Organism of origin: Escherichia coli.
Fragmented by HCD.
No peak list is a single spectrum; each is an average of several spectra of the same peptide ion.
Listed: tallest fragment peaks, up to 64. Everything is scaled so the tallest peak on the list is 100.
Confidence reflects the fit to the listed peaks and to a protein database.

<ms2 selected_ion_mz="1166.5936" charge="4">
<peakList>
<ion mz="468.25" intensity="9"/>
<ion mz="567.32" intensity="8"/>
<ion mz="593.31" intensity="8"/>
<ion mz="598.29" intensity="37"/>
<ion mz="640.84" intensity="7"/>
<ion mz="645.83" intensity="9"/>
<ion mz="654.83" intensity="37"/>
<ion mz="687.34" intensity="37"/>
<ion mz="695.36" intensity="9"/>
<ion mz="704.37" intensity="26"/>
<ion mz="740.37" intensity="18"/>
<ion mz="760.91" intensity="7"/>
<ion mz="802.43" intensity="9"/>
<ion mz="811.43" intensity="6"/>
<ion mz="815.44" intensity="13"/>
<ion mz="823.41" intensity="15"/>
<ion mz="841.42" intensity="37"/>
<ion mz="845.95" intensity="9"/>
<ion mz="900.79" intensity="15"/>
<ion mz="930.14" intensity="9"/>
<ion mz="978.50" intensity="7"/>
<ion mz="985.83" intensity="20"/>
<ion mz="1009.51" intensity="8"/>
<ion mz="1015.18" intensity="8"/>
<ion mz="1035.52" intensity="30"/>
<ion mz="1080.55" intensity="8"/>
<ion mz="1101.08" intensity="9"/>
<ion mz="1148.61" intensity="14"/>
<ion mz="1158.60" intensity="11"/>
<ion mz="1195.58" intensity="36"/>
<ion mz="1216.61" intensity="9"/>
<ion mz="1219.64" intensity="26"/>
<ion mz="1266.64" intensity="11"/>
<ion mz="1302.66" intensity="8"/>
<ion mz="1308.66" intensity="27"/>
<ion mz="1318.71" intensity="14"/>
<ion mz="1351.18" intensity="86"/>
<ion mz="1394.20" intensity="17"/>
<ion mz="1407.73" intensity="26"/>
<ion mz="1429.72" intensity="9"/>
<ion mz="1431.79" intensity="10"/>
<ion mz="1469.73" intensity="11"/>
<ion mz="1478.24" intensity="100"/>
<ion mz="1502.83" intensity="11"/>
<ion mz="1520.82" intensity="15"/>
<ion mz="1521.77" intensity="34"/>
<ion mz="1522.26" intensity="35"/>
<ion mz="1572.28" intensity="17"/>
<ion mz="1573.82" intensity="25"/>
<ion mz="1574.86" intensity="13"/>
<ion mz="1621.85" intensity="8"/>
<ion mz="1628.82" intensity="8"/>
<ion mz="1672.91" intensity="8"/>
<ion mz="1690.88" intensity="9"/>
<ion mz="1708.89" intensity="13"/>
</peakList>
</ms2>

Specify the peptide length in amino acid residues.
The peptide has 46 residues.

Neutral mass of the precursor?
4662.345 Da, found by subtracting 1.00728 from the m/z and multiplying the difference by 4.

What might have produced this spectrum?
* GLHGDLFTPAADLVLTSPASPATDDAEQEAVAALVALGYKPQEASR | secure

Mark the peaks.
468.25 -> internal PAADL, 567.32 -> internal PAADLV, 593.31 -> b(6), 598.29 -> b(12)^2, 645.83 -> b(13)-H2O^2, 654.83 -> b(13)^2, 687.34 -> y(6), 695.36 -> b(14)-H2O^2, 704.37 -> b(14)^2, 740.37 -> b(7), 760.91 -> b(15)^2, 802.43 -> b(16)-H2O^2, 811.43 -> b(16)^2, 815.44 -> y(7), 823.41 -> b(8)-H2O, 841.42 -> b(8), 845.95 -> b(17)-H2O^2, 900.79 -> y(26)^3, 978.50 -> y(8), 985.83 -> y(29)^3, 1009.51 -> b(10), 1035.52 -> y(9), 1080.55 -> b(11), 1101.08 -> y(21)^2, 1148.61 -> y(10), 1158.60 -> y(22)^2, 1195.58 -> b(12), 1219.64 -> y(11), 1266.64 -> y(24)^2, 1308.66 -> b(13), 1318.71 -> y(12), 1394.20 -> y(27)^2, 1407.73 -> b(14), 1429.72 -> y(28)^2, 1431.79 -> y(13), 1469.73 -> y(29)-NH3^2, 1478.24 -> y(29)^2, 1502.83 -> y(14), 1520.82 -> b(15), 1572.28 -> y(31)^2, 1621.85 -> b(16), 1628.82 -> y(32)^2, 1690.88 -> b(17)-H2O, 1708.89 -> b(17)

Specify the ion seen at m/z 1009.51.
That's b(10) at m/z 1009.51, in other words the first 10 residues (GLHGDLFTPA), charge 1+.

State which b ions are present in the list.
b6, b7, b8, b10, b11, b12, b13, b14, b15, b16 and b17.